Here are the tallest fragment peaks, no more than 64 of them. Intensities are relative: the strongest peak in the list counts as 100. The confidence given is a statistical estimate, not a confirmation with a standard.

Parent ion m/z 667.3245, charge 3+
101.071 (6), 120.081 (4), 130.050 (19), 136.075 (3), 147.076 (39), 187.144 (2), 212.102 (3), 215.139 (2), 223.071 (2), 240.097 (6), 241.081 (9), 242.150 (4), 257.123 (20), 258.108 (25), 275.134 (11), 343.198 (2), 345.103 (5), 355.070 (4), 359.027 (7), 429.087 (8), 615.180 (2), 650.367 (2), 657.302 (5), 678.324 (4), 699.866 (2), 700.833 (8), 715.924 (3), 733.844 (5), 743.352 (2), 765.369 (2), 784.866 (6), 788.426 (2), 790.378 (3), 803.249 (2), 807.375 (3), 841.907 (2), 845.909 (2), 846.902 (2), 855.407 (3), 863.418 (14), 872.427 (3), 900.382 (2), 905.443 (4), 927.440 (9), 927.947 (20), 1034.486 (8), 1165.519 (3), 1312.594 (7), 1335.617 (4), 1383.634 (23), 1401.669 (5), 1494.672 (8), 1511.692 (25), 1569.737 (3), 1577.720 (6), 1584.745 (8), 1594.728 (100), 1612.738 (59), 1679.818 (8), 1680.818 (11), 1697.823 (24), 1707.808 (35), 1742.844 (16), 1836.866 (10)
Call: DNDIRKYEMFAQTLQQ - 99%
Molecular formula: C86H134N24O29S | Mass error: +2.4 ppm | Share of listed intensity explained: 69% | Bonds covered: 10 of 15 | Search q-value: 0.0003 | Protein: Transitional endoplasmic reticulum ATPase (VCP, Q3ZBT1) | Residues: 749-764 | Stretches of unproven order: D1-D3, I4-Y7
Interpreted peaks:
101.071 6 immonium Q
120.081 4 immonium F
130.050 19 y1-NH3
136.075 3 immonium Y
147.076 39 y1
187.144 2 int(TL-CO)
212.102 3 n/a
215.139 2 int(TL)
223.071 2 n/a
240.097 6 n/a
241.081 9 n/a
242.150 4 int(LQ)
257.123 20 y2-H2O
258.108 25 y2-NH3
275.134 11 y2
343.198 2 int(QTL)
345.103 5 b3
355.070 4 n/a
359.027 7 n/a
429.087 8 n/a
615.180 2 n/a
650.367 2 n/a
657.302 5 n/a
678.324 4 n/a
699.866 2 n/a
700.833 8 n/a
715.924 3 n/a
733.844 5 n/a
743.352 2 n/a
765.369 2 n/a
784.866 6 n/a
788.426 2 n/a
790.378 3 n/a
803.249 2 n/a
807.375 3 n/a
841.907 2 n/a
845.909 2 n/a
846.902 2 n/a
855.407 3 n/a
863.418 14 b14^2
872.427 3 n/a
900.382 2 n/a
905.443 4 b7
927.440 9 b15^2
927.947 20 n/a
1034.486 8 b8
1165.519 3 b9
1312.594 7 b10
1335.617 4 n/a
1383.634 23 b11
1401.669 5 n/a
1494.672 8 b12-NH3
1511.692 25 b12
1569.737 3 n/a
1577.720 6 n/a
1584.745 8 a13
1594.728 100 b13-H2O
1612.738 59 b13
1679.818 8 n/a
1680.818 11 n/a
1697.823 24 n/a
1707.808 35 b14-H2O
1742.844 16 n/a
1836.866 10 b15-NH3

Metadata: Taxonomy: Bos taurus. Immunopeptidomics of Theileria parva-infected bovine lymphocyte cell lines with defined BoLA genotypes, to identify parasite peptides presented by BoLA-I and BoLA-DR as candidate T-cell antigens. These runs hold BoLA-DR (ILA-21) eluted peptides from individual cell lines, split into pooled odd and even HPLC fractions. Measurement was carried out with no protease digestion.